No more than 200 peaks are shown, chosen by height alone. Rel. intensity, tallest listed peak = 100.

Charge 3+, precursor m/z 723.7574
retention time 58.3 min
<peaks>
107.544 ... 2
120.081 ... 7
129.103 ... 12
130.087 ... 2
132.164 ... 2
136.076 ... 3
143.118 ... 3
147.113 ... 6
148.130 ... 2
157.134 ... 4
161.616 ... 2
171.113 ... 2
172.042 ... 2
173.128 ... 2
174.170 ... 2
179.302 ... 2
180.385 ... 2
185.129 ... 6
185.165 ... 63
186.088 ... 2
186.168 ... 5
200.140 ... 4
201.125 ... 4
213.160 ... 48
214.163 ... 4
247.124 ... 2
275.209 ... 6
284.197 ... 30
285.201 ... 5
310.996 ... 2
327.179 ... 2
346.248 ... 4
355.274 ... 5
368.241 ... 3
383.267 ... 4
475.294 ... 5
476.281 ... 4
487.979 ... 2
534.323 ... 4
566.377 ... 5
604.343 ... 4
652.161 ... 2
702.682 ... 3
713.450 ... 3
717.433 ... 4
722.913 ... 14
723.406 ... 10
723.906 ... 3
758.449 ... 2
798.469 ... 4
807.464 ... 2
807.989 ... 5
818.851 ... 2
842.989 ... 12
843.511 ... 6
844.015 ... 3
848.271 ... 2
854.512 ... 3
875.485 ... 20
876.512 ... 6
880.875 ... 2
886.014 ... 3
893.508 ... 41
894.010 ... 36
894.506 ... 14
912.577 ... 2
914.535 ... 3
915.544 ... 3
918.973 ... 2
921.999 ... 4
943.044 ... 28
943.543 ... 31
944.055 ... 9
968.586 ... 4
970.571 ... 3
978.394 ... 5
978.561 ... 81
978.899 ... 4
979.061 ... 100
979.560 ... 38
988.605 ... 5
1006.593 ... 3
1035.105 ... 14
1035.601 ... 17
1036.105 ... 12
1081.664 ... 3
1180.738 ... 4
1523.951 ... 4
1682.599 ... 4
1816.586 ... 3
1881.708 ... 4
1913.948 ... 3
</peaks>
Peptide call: VLAVTAIRENLISALEEAKK as its M+1 isotope
Estimated confidence: 90%
Also possible: none
Molecular formula: C96H170N26O30
Monoisotopic mass: 2167.2576 Da
Explained intensity: 78%
Protein: Trifunctional purine biosynthetic protein adenosine-3 (GART, P22102)
Position in protein: 386-405
Annotated peaks:
- y1, 147.113
- y2, 275.209
- y3, 346.248
- y4, 475.294
- y8, 875.485
- y14^2, 807.464
- y15^2, 842.989
- y16^2, 893.508
- y17^2, 943.044
- y18^2, 978.561
- y19^2, 1035.105
- b2, 213.160
- b3, 284.197
- b4, 383.267
- b10^2, 534.323
- y1-H2O, 129.103
- y1-NH3, 130.087
- y9-H2O, 970.571
- y14-H2O^2, 798.469
- a2, 185.165
- a4, 355.274
- p-H2O^3, 717.433
- int. AV-CO, 143.118
- int. LA-CO, 157.134
- int. AV, 171.113
- int. VT-CO, 173.128
- int. LA, 185.129
- int. AK, 200.140
- int. VT, 201.125
- a2+i, 186.168
- b2+i, 214.163
- b3+i, 285.201
- y16^2+i, 894.010
- y16^2+2i, 894.506
- y17^2+i, 943.543
- y18^2+i, 979.061
- y18^2+2i, 979.560
- y19^2+i, 1035.601
- y19^2+2i, 1036.105

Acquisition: Species sampled: Homo sapiens. The peptides result from digestion with trypsin. MS2 fragmentation method: HCD.